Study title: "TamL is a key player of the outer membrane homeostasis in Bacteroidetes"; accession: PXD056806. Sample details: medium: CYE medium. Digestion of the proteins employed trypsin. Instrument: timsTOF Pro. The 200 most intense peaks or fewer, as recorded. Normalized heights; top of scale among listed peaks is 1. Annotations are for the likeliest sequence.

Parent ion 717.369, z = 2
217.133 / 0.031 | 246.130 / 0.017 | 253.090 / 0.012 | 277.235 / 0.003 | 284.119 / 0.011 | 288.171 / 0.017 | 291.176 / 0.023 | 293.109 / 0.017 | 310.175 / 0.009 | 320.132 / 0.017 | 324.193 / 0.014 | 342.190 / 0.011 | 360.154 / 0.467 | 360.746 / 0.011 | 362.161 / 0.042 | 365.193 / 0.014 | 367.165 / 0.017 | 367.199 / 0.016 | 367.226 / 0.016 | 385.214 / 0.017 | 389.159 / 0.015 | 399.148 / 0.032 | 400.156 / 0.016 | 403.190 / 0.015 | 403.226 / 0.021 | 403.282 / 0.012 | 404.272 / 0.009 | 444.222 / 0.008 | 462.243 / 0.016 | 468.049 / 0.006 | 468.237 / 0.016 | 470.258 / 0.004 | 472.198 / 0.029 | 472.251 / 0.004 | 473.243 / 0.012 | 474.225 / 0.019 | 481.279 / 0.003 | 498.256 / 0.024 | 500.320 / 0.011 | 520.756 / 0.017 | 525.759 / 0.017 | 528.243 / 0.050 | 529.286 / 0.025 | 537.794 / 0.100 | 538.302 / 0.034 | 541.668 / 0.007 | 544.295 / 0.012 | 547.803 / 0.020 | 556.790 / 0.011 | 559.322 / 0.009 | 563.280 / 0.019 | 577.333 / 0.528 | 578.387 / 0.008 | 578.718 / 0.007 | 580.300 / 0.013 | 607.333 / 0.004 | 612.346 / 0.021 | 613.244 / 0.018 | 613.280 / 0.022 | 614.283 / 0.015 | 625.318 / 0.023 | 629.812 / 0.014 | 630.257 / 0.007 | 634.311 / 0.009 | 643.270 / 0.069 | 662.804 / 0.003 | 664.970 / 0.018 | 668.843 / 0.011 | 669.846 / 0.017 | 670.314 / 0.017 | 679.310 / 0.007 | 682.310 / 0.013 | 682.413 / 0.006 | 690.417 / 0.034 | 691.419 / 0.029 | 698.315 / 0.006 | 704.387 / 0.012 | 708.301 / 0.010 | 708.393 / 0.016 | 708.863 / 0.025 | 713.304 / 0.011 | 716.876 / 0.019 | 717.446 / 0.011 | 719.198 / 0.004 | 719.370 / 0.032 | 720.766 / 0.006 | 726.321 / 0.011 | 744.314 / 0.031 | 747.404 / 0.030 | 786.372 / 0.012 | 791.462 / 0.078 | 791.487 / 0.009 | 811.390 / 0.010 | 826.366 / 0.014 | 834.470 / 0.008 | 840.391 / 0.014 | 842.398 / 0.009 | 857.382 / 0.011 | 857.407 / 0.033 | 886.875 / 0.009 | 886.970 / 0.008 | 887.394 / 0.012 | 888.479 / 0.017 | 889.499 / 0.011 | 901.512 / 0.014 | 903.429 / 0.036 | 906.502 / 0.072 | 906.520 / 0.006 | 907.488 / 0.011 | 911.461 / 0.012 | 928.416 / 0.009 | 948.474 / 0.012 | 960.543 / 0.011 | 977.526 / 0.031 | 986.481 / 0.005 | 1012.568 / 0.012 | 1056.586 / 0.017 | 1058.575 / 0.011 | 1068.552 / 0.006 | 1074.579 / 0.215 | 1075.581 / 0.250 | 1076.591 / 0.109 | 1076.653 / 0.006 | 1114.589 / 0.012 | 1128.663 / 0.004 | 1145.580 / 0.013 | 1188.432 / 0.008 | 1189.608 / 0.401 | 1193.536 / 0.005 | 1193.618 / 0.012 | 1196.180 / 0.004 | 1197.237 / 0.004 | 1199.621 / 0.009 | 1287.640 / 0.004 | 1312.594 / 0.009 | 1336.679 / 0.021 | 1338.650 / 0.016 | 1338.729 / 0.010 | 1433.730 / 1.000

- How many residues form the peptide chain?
  The peptide has 13 residues.

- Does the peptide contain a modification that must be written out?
  No, nothing to report.

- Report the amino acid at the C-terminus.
  Lysine (K).

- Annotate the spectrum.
  217.133 a2, 310.175 y2, 360.154 b3, 367.199 y3, 399.148 internal-DPAD, 498.256 internal-PADTI, 528.243 b5, 529.286 y10-NH3(2+), 537.794 y10(2+), 577.333 y5, 643.270 b6, 668.843 y12(2+), 690.417 y6, 691.419 y6+i, 708.863 precursor-NH3(2+), 744.314 b7, 791.462 y7, 857.407 b8, 888.479 y8-H2O, 906.502 y8, 977.526 y9, 1056.586 y10-H2O, 1074.579 y10, 1075.581 y10+i, 1076.591 y10+2i, 1189.608 y11, 1287.640 b12, 1336.679 y12, 1433.730 precursor

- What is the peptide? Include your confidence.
  PFDPADTIPLGYK
Assignment confidence: 0.99

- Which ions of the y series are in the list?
  y2, y3, y5, y6, y7, y8, y9, y10, y11 and y12.

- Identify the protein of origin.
  T9SS type A sorting domain-containing protein (Fjoh_3108, A5FF99), residues 118 to 130.

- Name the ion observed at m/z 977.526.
  It is y9 at m/z 977.526: the last 9 residues (ADTIPLGYK), charge 1+.